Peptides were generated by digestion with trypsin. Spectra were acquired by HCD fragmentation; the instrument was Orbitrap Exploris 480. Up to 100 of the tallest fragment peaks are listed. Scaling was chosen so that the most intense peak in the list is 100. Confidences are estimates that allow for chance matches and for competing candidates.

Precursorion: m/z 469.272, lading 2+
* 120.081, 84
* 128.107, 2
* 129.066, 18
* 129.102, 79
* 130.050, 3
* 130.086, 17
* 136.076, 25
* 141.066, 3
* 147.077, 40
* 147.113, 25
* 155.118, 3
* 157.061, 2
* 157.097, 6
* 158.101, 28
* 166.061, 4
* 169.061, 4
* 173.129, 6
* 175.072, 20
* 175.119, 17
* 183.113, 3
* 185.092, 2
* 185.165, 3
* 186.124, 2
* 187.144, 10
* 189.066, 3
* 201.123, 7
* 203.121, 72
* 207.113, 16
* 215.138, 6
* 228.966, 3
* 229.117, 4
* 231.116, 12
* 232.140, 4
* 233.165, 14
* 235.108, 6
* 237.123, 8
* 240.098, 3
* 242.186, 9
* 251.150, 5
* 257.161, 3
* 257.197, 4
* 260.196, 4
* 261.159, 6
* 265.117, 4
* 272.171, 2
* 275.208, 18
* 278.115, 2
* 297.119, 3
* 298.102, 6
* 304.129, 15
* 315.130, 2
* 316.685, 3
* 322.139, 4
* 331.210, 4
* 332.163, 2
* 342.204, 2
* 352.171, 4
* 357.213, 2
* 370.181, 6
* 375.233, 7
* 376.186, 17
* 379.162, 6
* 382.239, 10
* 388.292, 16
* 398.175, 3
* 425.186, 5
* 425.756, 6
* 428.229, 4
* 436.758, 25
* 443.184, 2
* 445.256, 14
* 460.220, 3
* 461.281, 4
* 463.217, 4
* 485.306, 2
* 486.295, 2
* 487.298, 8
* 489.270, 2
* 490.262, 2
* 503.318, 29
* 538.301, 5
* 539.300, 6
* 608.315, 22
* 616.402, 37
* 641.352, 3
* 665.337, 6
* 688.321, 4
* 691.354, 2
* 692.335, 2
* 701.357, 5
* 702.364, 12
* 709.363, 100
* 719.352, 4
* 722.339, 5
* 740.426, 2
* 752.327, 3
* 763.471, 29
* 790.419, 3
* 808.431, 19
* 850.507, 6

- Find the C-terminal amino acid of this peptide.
  K = lysine.

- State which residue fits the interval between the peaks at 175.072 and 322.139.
  The step is 147.067; phenylalanine (F) has residue mass 147.068 and matches it.

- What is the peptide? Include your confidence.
  SSFIDLKK (0.99)

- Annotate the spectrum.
  120.081 (Imm-F), 129.102 (y1-18), 130.086 (y1-17), 147.077 (a2), 147.113 (y1), 157.061 (b2-18), 175.072 (b2), 257.197 (y2-18), 275.208 (y2), 304.129 (b3-18), 322.139 (b3), 342.204 (internal IDL), 357.213 (internal DLK), 376.186 (internal FID), 382.239 (y6^2), 388.292 (y3), 425.756 (y7^2), 463.217 (internal SFID), 485.306 (y4-18), 486.295 (y4-17), 489.270 (internal FIDL), 503.318 (y4), 616.402 (y5), 763.471 (y6), 850.507 (y7)
Probable co-eluting peptide: MVTYNVGR (2+, m/z 470.24): 175.119 (y1), 231.116 (b2), 232.140 (y2), 331.210 (y3), 332.163 (b3), 608.315 (y5), 709.363 (y6), 808.431 (y7)